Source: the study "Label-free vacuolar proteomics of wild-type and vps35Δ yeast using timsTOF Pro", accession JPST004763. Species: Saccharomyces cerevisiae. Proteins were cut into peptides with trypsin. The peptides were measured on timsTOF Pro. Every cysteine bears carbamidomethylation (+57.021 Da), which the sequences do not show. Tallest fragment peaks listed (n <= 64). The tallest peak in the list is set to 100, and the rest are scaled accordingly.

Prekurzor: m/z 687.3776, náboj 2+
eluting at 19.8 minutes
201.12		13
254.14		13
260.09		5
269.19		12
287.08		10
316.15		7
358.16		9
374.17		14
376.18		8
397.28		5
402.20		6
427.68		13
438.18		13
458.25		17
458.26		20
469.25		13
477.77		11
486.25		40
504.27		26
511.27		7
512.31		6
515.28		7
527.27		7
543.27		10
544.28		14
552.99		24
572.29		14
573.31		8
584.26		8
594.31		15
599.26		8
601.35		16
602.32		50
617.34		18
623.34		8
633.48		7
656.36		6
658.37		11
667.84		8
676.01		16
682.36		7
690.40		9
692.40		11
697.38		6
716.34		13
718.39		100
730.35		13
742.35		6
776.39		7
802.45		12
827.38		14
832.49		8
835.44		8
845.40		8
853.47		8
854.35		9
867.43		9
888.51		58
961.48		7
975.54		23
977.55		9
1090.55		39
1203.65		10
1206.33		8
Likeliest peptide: GLLDSGITIEEVK (near certain)
Matched intensity: 44%
Protein: Large ribosomal subunit protein bL9m (MRPL50, P53724)
Organism: Saccharomyces cerevisiae
Measured neutral mass: 1372.741 Da
Stretches of unproven order: G1-L2, E10-K13
Annotation:
201.12		13 = unknown
254.14		13 = unknown
260.09		5 = unknown
269.19		12 = unknown
287.08		10 = unknown
316.15		7 = unknown
358.16		9 = unknown
374.17		14 = unknown
376.18		8 = unknown
397.28		5 = unknown
402.20		6 = unknown
427.68		13 = unknown
438.18		13 = unknown
458.25		17 = unknown
458.26		20 = a5
469.25		13 = unknown
477.77		11 = unknown
486.25		40 = b5
504.27		26 = y4
511.27		7 = unknown
512.31		6 = unknown
515.28		7 = a6
527.27		7 = unknown
543.27		10 = b6
544.28		14 = unknown
552.99		24 = unknown
572.29		14 = unknown
573.31		8 = unknown
584.26		8 = unknown
594.31		15 = unknown
599.26		8 = unknown
601.35		16 = unknown
602.32		50 = y11++
617.34		18 = y5
623.34		8 = unknown
633.48		7 = unknown
656.36		6 = b7
658.37		11 = unknown
667.84		8 = unknown
676.01		16 = unknown
682.36		7 = unknown
690.40		9 = unknown
692.40		11 = unknown
697.38		6 = unknown
716.34		13 = unknown
718.39		100 = y6
730.35		13 = unknown
742.35		6 = unknown
776.39		7 = unknown
802.45		12 = unknown
827.38		14 = unknown
832.49		8 = unknown
835.44		8 = unknown
845.40		8 = unknown
853.47		8 = unknown
854.35		9 = unknown
867.43		9 = unknown
888.51		58 = y8
961.48		7 = unknown
975.54		23 = y9
977.55		9 = unknown
1090.55		39 = y10
1203.65		10 = y11
1206.33		8 = unknown